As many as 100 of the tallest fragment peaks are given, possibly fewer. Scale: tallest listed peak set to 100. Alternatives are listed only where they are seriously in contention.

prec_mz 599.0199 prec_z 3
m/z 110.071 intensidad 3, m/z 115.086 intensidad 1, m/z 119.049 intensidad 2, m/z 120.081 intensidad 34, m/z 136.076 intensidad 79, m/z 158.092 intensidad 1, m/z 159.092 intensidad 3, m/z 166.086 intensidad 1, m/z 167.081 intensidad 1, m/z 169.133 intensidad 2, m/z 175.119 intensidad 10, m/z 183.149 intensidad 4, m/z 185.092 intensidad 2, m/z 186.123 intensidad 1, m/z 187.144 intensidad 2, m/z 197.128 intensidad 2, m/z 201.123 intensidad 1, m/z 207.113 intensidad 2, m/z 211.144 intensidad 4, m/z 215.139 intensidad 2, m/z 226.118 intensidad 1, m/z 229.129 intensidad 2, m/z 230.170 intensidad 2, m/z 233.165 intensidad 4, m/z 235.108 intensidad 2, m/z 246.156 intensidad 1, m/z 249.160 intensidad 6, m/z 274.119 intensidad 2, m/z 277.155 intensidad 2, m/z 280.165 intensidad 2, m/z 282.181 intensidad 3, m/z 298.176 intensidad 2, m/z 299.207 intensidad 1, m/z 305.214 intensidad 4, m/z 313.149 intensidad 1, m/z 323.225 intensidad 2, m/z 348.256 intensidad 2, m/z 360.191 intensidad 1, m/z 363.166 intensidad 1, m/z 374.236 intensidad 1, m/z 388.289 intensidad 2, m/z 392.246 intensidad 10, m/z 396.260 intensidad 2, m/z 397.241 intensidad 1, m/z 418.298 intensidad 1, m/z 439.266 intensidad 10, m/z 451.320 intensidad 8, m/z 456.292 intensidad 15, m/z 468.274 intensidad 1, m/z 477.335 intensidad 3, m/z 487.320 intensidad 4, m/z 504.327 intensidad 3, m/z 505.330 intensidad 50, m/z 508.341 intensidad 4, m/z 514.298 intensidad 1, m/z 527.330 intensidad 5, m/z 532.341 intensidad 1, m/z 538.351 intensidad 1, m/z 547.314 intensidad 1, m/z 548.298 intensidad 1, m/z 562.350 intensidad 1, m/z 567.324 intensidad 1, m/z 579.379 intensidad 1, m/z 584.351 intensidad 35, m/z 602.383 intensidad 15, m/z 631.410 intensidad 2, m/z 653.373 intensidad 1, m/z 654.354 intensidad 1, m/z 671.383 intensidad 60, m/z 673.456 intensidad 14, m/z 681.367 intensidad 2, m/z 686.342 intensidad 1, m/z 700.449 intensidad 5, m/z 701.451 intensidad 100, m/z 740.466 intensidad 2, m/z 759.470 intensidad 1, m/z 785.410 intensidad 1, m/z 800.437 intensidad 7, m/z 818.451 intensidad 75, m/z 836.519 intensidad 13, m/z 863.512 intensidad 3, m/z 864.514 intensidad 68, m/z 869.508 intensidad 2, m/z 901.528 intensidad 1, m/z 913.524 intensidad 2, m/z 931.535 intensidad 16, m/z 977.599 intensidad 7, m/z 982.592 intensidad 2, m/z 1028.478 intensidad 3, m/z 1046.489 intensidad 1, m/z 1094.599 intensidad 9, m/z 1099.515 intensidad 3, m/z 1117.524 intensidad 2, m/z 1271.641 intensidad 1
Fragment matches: y1 +R 175.119, y2 +A 246.156, y4 +PL 456.292, y5 +A 527.330, y6 +G 584.351, y7 +S 671.383, y8 +F 818.451, y9 +I 931.535, y10 +Y 1094.599, b1 +(+304.21)-S 392.246, b2 +L 505.330, b3 +P 602.383, b4 +V 701.451, b5 +Y 864.514, b6 +I 977.599, y1-NH3 158.092, y2-NH3 229.129, y4-NH3 439.266, y6-NH3 567.324, y7-H2O 653.373, y7-NH3 654.354, y8-H2O 800.437, y9-H2O 913.524, b2-H2O 487.320, a2 477.335, a4 673.456, a5 836.519, int(PV-CO) 169.133, int(LP-CO) 183.149, int(PV) 197.128, int(FS-CO) 207.113, int(LP) 211.144, int(GAP) 226.118, int(FS) 235.108, int(YI-CO) 249.160, int(YI) 277.155, int(APL) 282.181, int(SGAP) 313.149, int(PVY) 360.191, int(FSGA) 363.166, imm F 120.081, imm Y 136.076, tag ion 305.214
Top candidate: (+304.21)-SLPVYIFSGAPLAR
ID confidence: 99%
Modified residues: a TMTpro tag on the N-terminus
Monoisotopic mass: 1794.0364 Da
Precursor mass error: +0.8 ppm
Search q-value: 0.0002
Protein match: SLIT and NTRK-like family, member 4 (Slitrk4, A0A8I6AET5)
Species: Rattus norvegicus

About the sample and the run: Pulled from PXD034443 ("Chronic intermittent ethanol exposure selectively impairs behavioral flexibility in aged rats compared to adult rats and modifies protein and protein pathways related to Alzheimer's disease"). This sample is of Rattus norvegicus origin. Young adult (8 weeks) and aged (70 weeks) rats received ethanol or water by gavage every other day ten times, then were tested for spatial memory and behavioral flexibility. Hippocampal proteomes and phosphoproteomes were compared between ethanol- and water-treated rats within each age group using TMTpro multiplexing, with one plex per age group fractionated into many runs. Protein digestion was performed with trypsin. Analysis was carried out on Q Exactive HF.